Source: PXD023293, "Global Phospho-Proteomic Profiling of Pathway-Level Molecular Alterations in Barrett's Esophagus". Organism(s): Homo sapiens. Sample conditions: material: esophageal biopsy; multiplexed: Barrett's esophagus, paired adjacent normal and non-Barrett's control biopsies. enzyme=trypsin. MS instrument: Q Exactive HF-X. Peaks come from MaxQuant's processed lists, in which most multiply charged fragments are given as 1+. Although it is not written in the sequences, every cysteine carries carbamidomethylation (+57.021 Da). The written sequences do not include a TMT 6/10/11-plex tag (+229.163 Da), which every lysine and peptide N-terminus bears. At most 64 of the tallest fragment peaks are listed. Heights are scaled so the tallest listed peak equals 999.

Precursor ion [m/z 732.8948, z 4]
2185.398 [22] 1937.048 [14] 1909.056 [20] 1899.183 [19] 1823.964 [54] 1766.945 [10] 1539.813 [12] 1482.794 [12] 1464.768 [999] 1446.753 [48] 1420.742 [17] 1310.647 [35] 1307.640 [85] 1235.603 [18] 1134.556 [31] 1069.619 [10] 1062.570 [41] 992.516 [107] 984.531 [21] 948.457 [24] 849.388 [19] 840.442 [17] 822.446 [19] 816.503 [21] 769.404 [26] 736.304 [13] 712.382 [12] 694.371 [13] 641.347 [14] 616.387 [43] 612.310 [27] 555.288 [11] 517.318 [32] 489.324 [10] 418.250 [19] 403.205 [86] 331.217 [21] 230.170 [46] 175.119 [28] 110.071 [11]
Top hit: GPP[Oxidation]GSAGAP[Oxidation]GKDGLNGLP[Oxidation]GPIGP[Oxidation]P[Oxidation]GPR
Reliability: 35%
Other possibilities: GPP[Oxidation]GSAGAP[Oxidation]GKDGLNGLP[Oxidation]GPIGPP[Oxidation]GP[Oxidation]R (confidence 35%)
The peaks do not settle the modification site.
Fragment assignments under the best match: 992.52 = y10, 1823.96 = b16, 230.17 = whole tag, 175.12 = y1, 612.31 = y6, 769.40 = b7, 1909.06 = a17, 822.45 = y8, 840.44 = b8, 641.35 = b5, 1937.05 = b17, 694.37 = b6-H2O, 1539.81 = b13, 712.38 = b6, 1482.79 = b12, 555.29 = y5, 1766.95 = b15